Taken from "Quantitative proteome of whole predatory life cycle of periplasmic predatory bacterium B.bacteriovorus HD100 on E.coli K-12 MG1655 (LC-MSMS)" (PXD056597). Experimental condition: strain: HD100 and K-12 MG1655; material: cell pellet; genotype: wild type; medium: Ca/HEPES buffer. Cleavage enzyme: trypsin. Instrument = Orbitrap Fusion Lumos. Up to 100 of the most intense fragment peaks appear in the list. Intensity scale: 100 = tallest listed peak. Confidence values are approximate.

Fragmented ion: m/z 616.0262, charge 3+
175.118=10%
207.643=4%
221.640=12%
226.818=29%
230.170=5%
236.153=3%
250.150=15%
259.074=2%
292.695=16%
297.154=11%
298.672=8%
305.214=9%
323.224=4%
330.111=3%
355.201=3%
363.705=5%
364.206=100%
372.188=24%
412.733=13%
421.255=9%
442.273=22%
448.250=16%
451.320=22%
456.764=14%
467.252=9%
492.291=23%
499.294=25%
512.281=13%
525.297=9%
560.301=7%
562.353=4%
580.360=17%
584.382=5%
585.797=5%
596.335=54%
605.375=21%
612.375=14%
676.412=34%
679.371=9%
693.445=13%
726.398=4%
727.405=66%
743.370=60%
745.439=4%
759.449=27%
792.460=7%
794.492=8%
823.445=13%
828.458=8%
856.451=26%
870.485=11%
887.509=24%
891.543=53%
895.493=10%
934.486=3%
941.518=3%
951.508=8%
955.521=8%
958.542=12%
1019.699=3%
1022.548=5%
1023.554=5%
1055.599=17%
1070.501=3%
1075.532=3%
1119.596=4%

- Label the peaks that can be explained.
  y1 +K(+304.21): 451.32
y2 +E: 580.36
y3 +L: 693.45
y4 +T: 794.49
y5 +P: 891.54
b2 +(+304.21)-GY: 525.30
b3 +A: 596.34
b4 +M(+15.99): 743.37
b5 +I: 856.45
b6 +V: 955.52
y2-H2O: 562.35
y3-NH3: 676.41
b4-CH4SO: 679.37
b5-CH4SO: 792.46
a5: 828.46
cleaved tag: 305.21

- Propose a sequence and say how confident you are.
  #1 (+304.21)-GYAM(+15.99)IVPTLEK(+304.21) 0.99
Another precursor seems to contribute: (+304.21)-HGLDPAQM(+15.99)ALAFVR, charge 3, m/z 616.00; its peaks: y1 175.12, y3 421.26, y4 492.29, b2 499.29, y5 605.38, b3 612.38, b4 727.41, y7 823.45, b6 895.49, y8 951.51, y9 1022.55, b7 1023.55, y10 1119.60